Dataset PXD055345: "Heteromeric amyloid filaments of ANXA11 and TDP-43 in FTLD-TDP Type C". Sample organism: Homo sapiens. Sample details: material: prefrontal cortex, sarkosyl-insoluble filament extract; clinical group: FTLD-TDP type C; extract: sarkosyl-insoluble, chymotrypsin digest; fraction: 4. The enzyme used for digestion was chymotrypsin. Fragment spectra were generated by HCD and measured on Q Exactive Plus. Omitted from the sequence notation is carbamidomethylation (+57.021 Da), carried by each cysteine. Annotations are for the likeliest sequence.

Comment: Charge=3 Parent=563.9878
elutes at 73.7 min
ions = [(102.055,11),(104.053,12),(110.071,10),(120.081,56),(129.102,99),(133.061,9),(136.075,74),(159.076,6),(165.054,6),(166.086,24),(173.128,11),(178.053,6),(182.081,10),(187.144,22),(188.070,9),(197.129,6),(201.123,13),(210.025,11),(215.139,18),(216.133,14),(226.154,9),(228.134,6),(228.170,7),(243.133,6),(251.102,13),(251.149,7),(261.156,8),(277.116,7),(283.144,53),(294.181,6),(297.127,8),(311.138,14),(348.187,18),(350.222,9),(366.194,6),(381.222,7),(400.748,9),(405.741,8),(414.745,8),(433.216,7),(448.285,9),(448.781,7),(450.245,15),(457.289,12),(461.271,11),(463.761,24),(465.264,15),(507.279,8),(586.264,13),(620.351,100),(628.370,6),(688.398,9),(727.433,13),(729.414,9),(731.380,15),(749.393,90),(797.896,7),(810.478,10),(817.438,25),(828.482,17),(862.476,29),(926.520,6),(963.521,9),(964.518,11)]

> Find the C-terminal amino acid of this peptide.
F = phenylalanine.

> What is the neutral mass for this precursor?
The expression (m/z − 1.00728) × 3 evaluates to 1688.942 Da.

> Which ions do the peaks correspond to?
E immonium: 102.055
F immonium: 120.081
y1: 166.086
b2: 228.170
y2-17: 277.116
y6-18^2: 366.194
b7-18^2: 405.741
b7^2: 414.745
y3-17: 433.216
y3: 450.245
y5: 620.351
b6: 727.433
y6-18: 731.380
y6: 749.393
b7-18: 810.478
b7: 828.482
y7: 862.476
y8: 963.521

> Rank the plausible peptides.
VKKEELTLEGIRQF (prob. 99%)

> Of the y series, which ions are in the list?
y1, y3, y5, y6, y7 and y8.

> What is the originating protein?
Eukaryotic initiation factor 4A-I (EIF4A1, P60842), residues 236 to 249.